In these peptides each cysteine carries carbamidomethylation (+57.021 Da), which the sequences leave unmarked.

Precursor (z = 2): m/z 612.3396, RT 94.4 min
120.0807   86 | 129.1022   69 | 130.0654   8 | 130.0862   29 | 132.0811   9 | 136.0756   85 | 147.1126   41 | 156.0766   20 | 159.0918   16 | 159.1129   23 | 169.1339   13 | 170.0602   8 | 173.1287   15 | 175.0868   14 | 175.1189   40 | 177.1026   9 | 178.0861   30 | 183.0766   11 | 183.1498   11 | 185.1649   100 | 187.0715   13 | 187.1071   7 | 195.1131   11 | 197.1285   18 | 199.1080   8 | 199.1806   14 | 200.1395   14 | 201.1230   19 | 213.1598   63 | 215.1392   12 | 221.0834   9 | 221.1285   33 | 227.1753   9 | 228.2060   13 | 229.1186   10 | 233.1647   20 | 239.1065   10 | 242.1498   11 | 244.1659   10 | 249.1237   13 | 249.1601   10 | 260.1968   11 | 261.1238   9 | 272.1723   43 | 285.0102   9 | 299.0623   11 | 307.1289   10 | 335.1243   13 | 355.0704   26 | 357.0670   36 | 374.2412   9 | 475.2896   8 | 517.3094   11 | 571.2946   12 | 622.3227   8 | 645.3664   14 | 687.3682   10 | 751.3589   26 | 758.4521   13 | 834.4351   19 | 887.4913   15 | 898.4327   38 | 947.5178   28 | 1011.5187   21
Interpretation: LVIFEM[Oxidation]TNLK - 99%
Theoretical neutral mass: 1222.6631 Da; Mass error: +1.2 ppm; Explained intensity: 42%; Bonds covered: 8 of 9; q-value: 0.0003; Protein match: Insulin-like growth factor 1 receptor (IGF1R, P08069); Organism: Homo sapiens; Measured neutral mass: 1222.665 Da; Termini: one end was not made by the enzyme
What each peak is: 120.08 -> F immonium, 129.10 -> y1-H2O, 130.09 -> y1-NH3, 147.11 -> y1, 185.16 -> a2, 213.16 -> b2, 260.20 -> y2, 374.24 -> y3, 475.29 -> y4, 622.32 -> y5, 687.37 -> y6-CH4SO, 751.36 -> y6, 834.44 -> y7-CH4SO, 898.43 -> y7, 947.52 -> y8-CH4SO, 1011.52 -> y8

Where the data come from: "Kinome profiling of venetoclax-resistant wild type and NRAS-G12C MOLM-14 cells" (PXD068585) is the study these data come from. Taxonomy: Homo sapiens. Experimental condition: strain: MOLM-14; material: cells; genotype: NRAS G12C; extract: multiplexed kinase inhibitor bead enrichment. Proteins were proteolysed with trypsin. These are HCD spectra acquired on Q Exactive HF.